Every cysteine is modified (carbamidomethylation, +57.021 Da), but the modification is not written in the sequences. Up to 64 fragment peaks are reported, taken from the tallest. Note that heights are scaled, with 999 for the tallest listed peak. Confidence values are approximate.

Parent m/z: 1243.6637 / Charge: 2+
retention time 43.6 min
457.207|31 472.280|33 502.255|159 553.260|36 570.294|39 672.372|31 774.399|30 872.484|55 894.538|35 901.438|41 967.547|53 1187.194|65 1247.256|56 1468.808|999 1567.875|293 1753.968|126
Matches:
1) NLDNLYSVVPGELTVVTGIPNSGK (0.90)
Formula: C110H180N28O37
Mass error: +2.6 ppm
Cleavages seen: 8 of 23
Residues the ladder does not order: N1-N4, S7-V8, P10-V15, V16-T17, G18-I19, P20-K24
Assigned peaks:
457.207|31(b4) 472.280|33(?) 502.255|159(y5) 553.260|36(b5-NH3) 570.294|39(b5) 672.372|31(y7) 774.399|30(?) 872.484|55(y9) 894.538|35(?) 901.438|41(b8-H2O) 967.547|53(?) 1187.194|65(?) 1247.256|56(?) 1468.808|999(y15) 1567.875|293(y16) 1753.968|126(y18)

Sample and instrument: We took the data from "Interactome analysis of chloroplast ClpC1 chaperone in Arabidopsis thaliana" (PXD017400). The sample derives from Arabidopsis thaliana. The sample: material: rosette leaf, StrepTactin affinity eluate. Proteolytic enzyme: trypsin. Run on Q Exactive.